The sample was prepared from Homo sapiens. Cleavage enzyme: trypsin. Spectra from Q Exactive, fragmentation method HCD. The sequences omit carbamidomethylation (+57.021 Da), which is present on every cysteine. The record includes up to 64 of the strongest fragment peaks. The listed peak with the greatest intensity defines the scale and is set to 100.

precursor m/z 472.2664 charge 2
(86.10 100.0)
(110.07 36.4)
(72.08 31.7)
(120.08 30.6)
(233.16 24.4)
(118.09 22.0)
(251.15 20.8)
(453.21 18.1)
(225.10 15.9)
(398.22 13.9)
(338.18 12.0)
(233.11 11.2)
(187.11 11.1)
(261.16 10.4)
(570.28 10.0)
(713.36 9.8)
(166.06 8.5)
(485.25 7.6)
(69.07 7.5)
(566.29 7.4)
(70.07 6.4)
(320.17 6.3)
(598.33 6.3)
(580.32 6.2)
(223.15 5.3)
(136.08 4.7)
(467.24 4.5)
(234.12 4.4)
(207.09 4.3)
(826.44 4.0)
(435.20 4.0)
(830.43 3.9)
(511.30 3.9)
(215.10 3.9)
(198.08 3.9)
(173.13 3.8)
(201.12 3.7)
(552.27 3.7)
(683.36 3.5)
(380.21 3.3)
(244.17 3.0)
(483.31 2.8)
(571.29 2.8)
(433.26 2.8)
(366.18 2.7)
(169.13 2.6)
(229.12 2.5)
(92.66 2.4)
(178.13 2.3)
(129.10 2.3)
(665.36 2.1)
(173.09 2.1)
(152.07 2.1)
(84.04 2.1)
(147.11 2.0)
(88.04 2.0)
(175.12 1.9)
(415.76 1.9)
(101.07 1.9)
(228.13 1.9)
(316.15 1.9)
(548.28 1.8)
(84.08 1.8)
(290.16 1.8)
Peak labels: y1 = 118.09; y2 = 233.11; y5 = 570.28; y6 = 683.36; y7 = 830.43; b2 = 261.16; b4 = 511.30; b5 = 598.33; b7 = 826.44; y2-H2O = 215.10; y6-H2O = 665.36; b5-H2O = 580.32; a2 = 233.16; a4 = 483.31; SL-CO internal = 173.13; SL internal = 201.12; HS-H2O internal = 207.09; IH-CO internal = 223.15; HS internal = 225.10; LD internal = 229.12; IH internal = 251.15; SLD internal = 316.15; IHS-H2O internal = 320.17; IHS internal = 338.18; FIH internal = 398.22; HSLD internal = 453.21; FIHS internal = 485.25; Imm-V = 72.08; Imm-L/I = 86.10; Imm-D = 88.04; Imm-H = 110.07; Imm-F = 120.08
ID: IFIHSLDV
Assignment confidence: very high
Formula: C45H70N10O12
Calculated mass: 942.5175 Da
Cleavages seen: 7 of 7
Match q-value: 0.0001
Protein match: BPI fold-containing family A member 2 (BPIFA2, Q96DR5)
Protein's organism: Homo sapiens
Order not fixed by the main ion series: none